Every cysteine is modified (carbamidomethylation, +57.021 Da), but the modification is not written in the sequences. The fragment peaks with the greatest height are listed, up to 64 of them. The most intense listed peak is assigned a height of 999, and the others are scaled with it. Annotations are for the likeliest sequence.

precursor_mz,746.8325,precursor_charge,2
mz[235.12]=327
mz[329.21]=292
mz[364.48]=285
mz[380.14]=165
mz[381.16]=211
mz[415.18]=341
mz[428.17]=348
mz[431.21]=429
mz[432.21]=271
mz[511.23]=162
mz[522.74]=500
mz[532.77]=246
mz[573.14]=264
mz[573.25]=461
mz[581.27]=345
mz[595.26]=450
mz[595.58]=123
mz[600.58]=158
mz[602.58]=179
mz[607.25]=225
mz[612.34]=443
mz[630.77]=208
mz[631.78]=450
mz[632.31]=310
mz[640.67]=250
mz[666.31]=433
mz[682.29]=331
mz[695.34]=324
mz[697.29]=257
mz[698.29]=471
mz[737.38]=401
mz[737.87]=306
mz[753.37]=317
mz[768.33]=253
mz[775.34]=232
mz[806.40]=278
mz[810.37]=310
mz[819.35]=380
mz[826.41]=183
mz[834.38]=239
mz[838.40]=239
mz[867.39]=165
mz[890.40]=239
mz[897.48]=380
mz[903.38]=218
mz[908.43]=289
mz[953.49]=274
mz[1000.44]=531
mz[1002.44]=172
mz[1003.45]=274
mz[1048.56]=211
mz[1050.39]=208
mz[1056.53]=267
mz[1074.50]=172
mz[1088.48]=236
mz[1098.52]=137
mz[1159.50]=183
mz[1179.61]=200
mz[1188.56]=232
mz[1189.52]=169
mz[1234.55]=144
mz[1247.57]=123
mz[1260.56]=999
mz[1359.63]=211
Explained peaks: y8 (903.38) | y9 +P (1000.44) | b3 +TDY (380.14) | b8 (1003.45) | b9 +A (1074.50) | b10 +D (1189.52) | b10^2 (595.26) | b11 +A (1260.56) | b11^2 (630.77) | b12 +V (1359.63)
Potential peptides: {"TDYLPHFEADAVD": "99%"}
Modifications: none
Calculated monoisotopic mass: 1491.6518 Da
Backbone bonds with an ion: 8 of 12
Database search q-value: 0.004

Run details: Origin (species): Nicotiana benthamiana. Peptides were produced with trypsin as the protease.